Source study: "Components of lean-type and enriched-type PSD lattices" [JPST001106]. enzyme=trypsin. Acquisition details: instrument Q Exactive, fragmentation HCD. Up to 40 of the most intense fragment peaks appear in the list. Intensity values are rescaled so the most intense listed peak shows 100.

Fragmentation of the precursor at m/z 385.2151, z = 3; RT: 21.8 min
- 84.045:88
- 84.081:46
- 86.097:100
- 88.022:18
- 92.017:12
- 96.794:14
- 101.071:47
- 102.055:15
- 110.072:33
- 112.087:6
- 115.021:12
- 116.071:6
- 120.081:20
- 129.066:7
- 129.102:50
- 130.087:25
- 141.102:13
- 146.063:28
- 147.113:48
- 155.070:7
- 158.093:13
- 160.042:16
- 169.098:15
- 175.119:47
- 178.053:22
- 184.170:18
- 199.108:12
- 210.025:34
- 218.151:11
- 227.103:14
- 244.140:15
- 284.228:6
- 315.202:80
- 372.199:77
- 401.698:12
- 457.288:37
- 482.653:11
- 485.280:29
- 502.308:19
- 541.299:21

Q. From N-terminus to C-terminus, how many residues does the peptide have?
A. 10 amino acid residues.

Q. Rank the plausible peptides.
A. RSQLQPEPAK (0.99)

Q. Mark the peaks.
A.
86.097  imm L/I
84.045  imm E-18
315.202  y3
372.199  b3
129.102  y1-18
147.113  y1
101.071  imm Q
84.081  imm K-17
457.288  a4
485.280  b4
130.087  y1-17
541.299  y5
102.055  imm E
244.140  b2
218.151  y2
112.087  imm R-17

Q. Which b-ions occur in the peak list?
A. b2, b3 and b4.

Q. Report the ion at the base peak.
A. m/z 86.097 is imm L/I: the immonium ion of leucine or isoleucine.

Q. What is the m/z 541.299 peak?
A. The m/z 541.299 peak is y5, meaning the last 5 residues (PEPAK), charge 1+.

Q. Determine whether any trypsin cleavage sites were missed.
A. The chain stayed uncut after R1, which makes 1.